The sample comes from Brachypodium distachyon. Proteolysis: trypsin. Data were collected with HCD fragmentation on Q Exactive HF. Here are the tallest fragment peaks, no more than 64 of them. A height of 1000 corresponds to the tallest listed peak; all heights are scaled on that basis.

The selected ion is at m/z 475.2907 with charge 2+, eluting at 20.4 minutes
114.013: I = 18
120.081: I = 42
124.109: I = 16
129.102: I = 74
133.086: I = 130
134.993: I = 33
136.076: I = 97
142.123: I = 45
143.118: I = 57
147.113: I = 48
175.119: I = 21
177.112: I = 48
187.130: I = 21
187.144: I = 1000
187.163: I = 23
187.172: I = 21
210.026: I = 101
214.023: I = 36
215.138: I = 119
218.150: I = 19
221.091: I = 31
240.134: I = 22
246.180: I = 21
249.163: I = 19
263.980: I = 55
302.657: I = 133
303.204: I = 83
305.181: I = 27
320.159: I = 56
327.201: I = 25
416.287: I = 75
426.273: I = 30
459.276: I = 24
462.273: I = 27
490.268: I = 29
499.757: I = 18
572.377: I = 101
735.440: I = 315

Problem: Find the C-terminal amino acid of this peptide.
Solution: Lysine, written K.

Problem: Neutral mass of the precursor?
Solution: Applying (m/z − 1.00728) × 2 yields 948.567 Da.

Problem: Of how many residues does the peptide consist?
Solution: Length: 9 residues.

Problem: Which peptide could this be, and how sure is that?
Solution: TIYGVLGVK
Conf.: 0.99

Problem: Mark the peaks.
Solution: 147.11 -> y1, 246.18 -> y2, 303.20 -> y3, 416.29 -> y4, 572.38 -> y6, 735.44 -> y7, 215.14 -> b2, 129.10 -> y1-H2O, 187.14 -> a2, 221.09 -> YG internal, 320.16 -> YGV internal, 327.20 -> GVLG internal, 136.08 -> imm Y

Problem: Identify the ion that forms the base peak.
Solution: What appears at m/z 187.144 is a2, namely the first 2 residues (TI), charge 1+, minus CO.